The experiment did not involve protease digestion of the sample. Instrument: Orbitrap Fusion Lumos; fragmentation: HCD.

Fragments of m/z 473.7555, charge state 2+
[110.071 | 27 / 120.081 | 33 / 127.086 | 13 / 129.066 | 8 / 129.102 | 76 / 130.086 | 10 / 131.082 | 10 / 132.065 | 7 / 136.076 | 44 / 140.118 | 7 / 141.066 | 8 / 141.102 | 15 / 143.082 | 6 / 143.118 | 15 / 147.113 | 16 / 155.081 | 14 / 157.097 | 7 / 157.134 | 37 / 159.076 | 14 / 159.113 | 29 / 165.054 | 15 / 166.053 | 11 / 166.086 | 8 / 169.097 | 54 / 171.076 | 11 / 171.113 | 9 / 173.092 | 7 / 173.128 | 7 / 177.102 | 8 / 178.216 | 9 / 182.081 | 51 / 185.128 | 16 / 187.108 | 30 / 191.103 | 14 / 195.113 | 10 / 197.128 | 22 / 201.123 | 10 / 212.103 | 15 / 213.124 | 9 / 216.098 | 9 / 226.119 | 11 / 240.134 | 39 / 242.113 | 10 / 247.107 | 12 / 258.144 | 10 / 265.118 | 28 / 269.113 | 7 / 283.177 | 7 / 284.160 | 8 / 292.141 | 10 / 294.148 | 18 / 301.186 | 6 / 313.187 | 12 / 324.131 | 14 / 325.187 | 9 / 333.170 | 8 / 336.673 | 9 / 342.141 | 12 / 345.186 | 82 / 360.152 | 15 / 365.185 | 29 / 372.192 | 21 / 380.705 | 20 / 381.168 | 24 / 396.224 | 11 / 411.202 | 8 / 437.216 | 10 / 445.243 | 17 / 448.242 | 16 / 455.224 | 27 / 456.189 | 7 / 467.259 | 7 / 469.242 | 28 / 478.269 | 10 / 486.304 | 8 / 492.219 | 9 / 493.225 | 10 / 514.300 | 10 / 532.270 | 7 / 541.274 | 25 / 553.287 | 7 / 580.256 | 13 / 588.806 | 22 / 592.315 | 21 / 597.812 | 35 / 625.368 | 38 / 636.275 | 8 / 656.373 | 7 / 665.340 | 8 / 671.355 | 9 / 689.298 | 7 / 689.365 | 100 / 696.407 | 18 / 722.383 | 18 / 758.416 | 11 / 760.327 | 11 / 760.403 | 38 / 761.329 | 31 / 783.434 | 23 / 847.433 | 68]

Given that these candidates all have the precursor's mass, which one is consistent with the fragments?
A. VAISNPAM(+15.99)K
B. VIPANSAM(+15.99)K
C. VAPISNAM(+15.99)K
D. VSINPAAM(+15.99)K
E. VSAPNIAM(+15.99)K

E - VSAPNIAM(+15.99)K.

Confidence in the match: firm, 99%
Interpreted peaks:
y1-H2O: 129.10
y1-NH3: 130.09
y1: 147.11
a2: 159.11
b2-H2O: 169.10
b2: 187.11
b3-H2O: 240.13
b3: 258.14
y2: 294.15
y3-CH4SO: 301.19
y6-CH4SO(2+): 313.19
internal PNI: 325.19
y6-NH3(2+): 336.67
y6(2+): 345.19
y3: 365.19
y7-NH3(2+): 372.19
y7(2+): 380.71
internal APNI: 396.22
b5: 469.24
y4: 478.27
y5: 592.32
y6-CH4SO: 625.37
y6: 689.37
y7-CH4SO: 696.41
y7: 760.40
y8-CH4SO: 783.43
y8: 847.43